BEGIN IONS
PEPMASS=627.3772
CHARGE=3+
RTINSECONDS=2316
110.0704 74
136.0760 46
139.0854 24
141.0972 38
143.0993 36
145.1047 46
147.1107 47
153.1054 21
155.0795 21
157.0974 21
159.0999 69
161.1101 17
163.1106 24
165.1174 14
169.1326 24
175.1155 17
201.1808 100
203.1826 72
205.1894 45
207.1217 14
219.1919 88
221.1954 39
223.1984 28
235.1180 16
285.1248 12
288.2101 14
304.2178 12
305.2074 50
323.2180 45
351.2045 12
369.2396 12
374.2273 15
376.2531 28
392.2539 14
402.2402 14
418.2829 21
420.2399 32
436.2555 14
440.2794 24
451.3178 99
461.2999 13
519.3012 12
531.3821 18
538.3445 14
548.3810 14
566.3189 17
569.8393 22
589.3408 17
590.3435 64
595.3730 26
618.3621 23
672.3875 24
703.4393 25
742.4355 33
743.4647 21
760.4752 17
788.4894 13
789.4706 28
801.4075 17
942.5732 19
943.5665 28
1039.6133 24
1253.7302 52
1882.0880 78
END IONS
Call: (itraq8)-DRLVPGPVFGSK(itraq8)
Probability correct: 0.99
Molecular formula: C72[13C]14H142N22[15N]2O22
Calculated mass: 1879.1141 Da
Precursor mass error: -2.3 ppm
Backbone bonds with an ion: 8 of 11
Species: Homo sapiens
Order not shown by the fragments: R2-V4, P5-G6
Identified fragments:
- b1, 420.2399
- y1, 451.3178
- y2, 538.3445
- b8++, 569.8393
- y3, 595.3730
- b3-NH3, 672.3875
- y4, 742.4355
- b4, 788.4894
- b6, 942.5732
- b7, 1039.6133

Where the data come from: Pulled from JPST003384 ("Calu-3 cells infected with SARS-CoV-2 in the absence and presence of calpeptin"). Derived from Homo sapiens. Cleaved with trypsin. Recorded on TripleTOF 5600.